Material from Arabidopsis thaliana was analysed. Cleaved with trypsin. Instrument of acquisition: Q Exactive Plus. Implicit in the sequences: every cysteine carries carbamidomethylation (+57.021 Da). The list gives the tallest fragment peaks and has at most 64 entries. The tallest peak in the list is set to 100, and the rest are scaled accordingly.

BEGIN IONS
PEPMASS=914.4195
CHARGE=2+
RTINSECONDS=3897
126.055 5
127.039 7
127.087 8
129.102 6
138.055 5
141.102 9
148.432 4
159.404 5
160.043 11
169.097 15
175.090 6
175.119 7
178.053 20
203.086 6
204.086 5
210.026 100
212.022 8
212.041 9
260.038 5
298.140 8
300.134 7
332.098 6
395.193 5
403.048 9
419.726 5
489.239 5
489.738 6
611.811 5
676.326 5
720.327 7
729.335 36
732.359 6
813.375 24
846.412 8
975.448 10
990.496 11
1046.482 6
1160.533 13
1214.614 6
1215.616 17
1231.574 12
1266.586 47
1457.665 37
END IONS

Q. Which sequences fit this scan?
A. AMPAPEANAENQSNIDR
Reliability: 99%

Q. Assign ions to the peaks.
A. 175.090 a2, 175.119 y1, 203.086 b2, 298.140 internal-APE, 300.134 b3, 395.193 internal-PAPE, 720.327 y13-H2O²⁺, 729.335 y13²⁺, 732.359 y6, 813.375 y15²⁺, 846.412 y7, 975.448 y8, 1046.482 y9, 1160.533 y10, 1231.574 y11, 1457.665 y13